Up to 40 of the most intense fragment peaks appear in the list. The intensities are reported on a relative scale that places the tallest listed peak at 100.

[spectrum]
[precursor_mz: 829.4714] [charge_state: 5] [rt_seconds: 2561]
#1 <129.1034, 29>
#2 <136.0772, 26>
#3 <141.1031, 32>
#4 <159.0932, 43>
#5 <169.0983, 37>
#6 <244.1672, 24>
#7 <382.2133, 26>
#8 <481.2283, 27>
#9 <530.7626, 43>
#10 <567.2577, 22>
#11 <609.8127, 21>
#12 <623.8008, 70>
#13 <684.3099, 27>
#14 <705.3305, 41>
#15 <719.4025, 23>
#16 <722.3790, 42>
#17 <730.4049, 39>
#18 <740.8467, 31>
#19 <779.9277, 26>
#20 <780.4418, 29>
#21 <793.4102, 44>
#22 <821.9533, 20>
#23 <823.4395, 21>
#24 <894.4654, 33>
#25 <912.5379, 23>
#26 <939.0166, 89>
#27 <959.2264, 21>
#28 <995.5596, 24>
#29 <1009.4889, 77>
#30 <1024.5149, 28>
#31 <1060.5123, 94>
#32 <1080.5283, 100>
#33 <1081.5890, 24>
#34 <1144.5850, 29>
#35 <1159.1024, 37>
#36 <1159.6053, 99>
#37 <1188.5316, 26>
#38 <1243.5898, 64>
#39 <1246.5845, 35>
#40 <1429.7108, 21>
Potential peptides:
  VVRDPLHLESALEVTPGLNILPLETEILPEKHTVQSR | 60%
  another sequence or form | 40%
Measured neutral mass: 4142.321 Da
Assignments: 939.0166 -> y16(2+) | 730.4049 -> b13(2+) | 995.5596 -> y17(2+) | 1081.5890 -> y9 | 821.9533 -> b15-NH3(2+)
Another precursor seems to contribute: IPENPHDSAVWYADTAAEFEVK (3+), giving 722.3790 -> y6 | 793.4102 -> y7 | 894.4654 -> y8 | 1009.4889 -> y9 | 1060.5123 -> b10 | 1080.5283 -> y10 | 1243.5898 -> y11

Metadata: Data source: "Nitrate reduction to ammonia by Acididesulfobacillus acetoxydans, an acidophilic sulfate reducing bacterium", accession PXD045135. The sample under study is from Acididesulfobacillus acetoxydans. Conditions of this sample: strain: DSM 29876; material: cells; medium: anoxic basal medium with glycerol and yeast extract; time: mid-exponential phase; treatment: nitrate as electron acceptor (20 mM nitrate). Protease: trypsin. Instrument: Orbitrap Exploris 480, HCD.